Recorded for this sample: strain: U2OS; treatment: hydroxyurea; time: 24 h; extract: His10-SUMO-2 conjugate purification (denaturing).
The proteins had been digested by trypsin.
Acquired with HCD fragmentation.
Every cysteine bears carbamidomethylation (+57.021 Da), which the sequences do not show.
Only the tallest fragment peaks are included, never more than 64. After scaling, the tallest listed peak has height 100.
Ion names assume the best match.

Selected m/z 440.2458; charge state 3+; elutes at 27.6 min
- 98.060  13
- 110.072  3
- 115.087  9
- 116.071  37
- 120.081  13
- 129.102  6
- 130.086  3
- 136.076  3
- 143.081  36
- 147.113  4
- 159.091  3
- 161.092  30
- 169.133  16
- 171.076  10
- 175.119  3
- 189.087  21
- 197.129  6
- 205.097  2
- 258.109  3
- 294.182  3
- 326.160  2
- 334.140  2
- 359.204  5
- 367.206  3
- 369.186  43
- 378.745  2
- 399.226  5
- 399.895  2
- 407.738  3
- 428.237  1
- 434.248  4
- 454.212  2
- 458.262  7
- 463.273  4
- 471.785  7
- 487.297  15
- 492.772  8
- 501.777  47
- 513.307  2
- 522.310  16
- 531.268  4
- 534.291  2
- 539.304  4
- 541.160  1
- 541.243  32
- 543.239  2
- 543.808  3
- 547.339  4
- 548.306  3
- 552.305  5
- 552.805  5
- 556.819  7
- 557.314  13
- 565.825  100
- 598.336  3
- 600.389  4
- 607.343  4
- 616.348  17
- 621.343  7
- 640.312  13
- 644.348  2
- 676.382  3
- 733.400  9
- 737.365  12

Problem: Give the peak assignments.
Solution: y1 147.113; y4 487.297; y6++ 378.745; y7++ 471.785; y8++ 522.310; y9++ 565.825; y10++ 616.348; b2 189.087; y1-H2O 129.102; y1-NH3 130.086; y7-NH3++ 463.273; y8-H2O++ 513.307; y9-H2O++ 556.819; y9-NH3++ 557.314; y10-H2O++ 607.343; b2-H2O 171.076; b3-H2O 258.109; a2 161.092; internal STWR 531.268; immonium W 159.091

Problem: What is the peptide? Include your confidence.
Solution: STSTWRIPSRK [confident]